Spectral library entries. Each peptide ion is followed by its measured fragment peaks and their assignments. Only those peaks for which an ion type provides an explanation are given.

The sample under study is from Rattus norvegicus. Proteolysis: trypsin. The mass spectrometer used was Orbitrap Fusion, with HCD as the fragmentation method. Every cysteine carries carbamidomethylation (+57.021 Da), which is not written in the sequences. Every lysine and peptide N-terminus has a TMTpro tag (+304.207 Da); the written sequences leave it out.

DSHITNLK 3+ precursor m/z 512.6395
[197.103, 10] int. SH-CO
[216.098, 9] int. TN
[225.098, 20] int. SH
[305.214, 28] tag ion
[313.664, 9] b3-H2O^2
[322.669, 49] b3^2
[338.182, 5] int. SHI
[379.212, 5] b4^2
[420.241, 75] b1
[420.729, 11] b5-H2O^2
[429.736, 5] b5^2
[451.319, 77] y1
[479.278, 12] a2
[489.262, 19] b2-H2O
[507.273, 100] b2
[564.404, 26] y2
[616.337, 30] a3
[626.321, 9] b3-H2O
[644.332, 63] b3
[661.420, 5] y3-NH3
[678.447, 16] y3
[762.467, 5] y4-NH3
[779.494, 20] y4
P(correct): 99%

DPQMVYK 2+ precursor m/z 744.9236
[226.119, 15] int. PQ
[305.214, 15] tag ion
[357.159, 13] int. PQM
[420.241, 100] b1
[451.320, 29] y1
[456.227, 7] int. PQMV
[614.383, 30] y2
[617.357, 3] a3
[619.290, 3] int. PQMVY
[645.353, 13] b3
[713.452, 10] y3
[748.397, 4] a4
[776.393, 14] b4
[844.492, 8] y4
[875.462, 11] b5
[1069.603, 20] y6
P(correct): 98%

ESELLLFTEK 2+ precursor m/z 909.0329
[120.081, 5] imm(F)
[305.214, 27] tag ion
[330.166, 7] int. SEL
[406.262, 13] a1
[434.256, 53] b1
[451.320, 57] y1
[493.294, 6] a2
[503.278, 6] b2-H2O
[521.290, 19] b2
[580.362, 20] y2
[622.335, 16] a3
[632.320, 9] b3-H2O
[650.331, 89] b3
[681.410, 37] y3
[735.420, 17] a4
[763.415, 100] b4
[828.477, 28] y4
[848.503, 11] a5
[876.499, 87] b5
[941.561, 14] y5
[989.584, 41] b6
[1054.644, 9] y6
[1136.646, 10] b7
P(correct): 99%

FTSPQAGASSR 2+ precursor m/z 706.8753
[158.092, 43] y1-NH3
[175.119, 100] y1
[245.124, 20] y2-NH3
[262.150, 18] y2
[297.156, 31] int. PQA
[305.214, 68] tag ion
[349.183, 22] y3
[420.220, 17] y4
[424.287, 52] a1
[452.282, 56] b1
[460.214, 19] y5-NH3
[477.241, 23] y5
[553.329, 21] b2
[622.351, 48] b3-H2O
[640.362, 74] b3
[773.388, 89] y8
[860.423, 48] y9
[865.473, 30] b5
[961.467, 64] y10
P(correct): 99%